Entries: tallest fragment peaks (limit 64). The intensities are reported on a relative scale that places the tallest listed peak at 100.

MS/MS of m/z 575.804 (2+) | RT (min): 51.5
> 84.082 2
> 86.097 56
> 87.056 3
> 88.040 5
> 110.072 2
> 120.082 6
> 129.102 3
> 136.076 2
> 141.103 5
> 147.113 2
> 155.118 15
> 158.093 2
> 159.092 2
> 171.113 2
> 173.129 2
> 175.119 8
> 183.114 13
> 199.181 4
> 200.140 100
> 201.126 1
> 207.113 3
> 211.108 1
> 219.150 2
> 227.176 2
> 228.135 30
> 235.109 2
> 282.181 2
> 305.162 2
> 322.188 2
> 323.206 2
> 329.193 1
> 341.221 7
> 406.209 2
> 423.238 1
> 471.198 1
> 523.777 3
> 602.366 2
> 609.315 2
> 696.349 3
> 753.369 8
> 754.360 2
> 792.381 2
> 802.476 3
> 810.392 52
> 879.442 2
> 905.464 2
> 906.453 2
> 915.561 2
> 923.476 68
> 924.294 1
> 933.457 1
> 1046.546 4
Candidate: NILGGSWTFR
Confidence: 0.99
Modifications: none
Molecular formula: C53H79N15O14
Cleavages seen: 8 of 9
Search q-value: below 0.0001
Protein match: Eukaryotic translation initiation factor 4E type 3 (FUG_LOCUS122233, A0A2H3HRQ1)
Protein's organism: Gibberella zeae
Observed mass: 1149.593 Da
Peak identities: 86.097: L/I immonium, 87.056: a1, 120.082: F immonium, 158.093: y1-NH3, 159.092: W immonium, 171.113: internal LG, 175.119: y1, 199.181: internal IL-CO, 200.140: a2, 211.108: b2-NH3, 227.176: internal IL, 228.135: b2, 305.162: y2-NH3, 322.188: y2, 323.206: b3-H2O, 341.221: b3, 406.209: y3-NH3, 423.238: y3, 609.315: y4, 696.349: y5, 753.369: y6, 792.381: y7-H2O, 810.392: y7, 905.464: y8-H2O, 906.453: y8-NH3, 923.476: y8

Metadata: Species: Fusarium graminearum. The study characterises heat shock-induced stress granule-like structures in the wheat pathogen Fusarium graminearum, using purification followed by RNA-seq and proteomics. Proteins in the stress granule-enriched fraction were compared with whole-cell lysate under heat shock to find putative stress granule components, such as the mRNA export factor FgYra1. Experimental condition: extract: stress granule-enriched fraction. Digest: trypsin. The peptides were measured on Q Exactive.